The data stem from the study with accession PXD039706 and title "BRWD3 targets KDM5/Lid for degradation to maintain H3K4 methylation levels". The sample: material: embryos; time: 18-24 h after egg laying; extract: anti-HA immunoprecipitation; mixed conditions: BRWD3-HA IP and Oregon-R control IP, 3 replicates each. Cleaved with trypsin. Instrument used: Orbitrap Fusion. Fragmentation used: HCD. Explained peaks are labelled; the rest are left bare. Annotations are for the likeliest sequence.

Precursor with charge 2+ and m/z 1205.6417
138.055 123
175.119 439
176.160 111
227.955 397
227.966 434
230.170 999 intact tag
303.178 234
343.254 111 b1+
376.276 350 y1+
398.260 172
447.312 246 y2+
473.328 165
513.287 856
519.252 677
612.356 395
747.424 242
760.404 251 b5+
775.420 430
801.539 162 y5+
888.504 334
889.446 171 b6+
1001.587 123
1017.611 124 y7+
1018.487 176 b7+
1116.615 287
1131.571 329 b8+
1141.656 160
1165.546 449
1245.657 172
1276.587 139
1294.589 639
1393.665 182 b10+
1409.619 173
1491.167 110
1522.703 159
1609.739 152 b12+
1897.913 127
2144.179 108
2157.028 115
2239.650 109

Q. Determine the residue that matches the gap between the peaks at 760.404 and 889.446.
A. The peaks are 129.042 apart, matching glutamate (E) with residue mass 129.043.

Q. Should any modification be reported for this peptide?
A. Yes, specifically a TMT 6/10/11-plex tag on the N-terminus and a TMT 6/10/11-plex tag on K17.

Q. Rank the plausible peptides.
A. (tmt)-LQSSDEEIFDTDIQIAK(tmt)
Conf.: 99%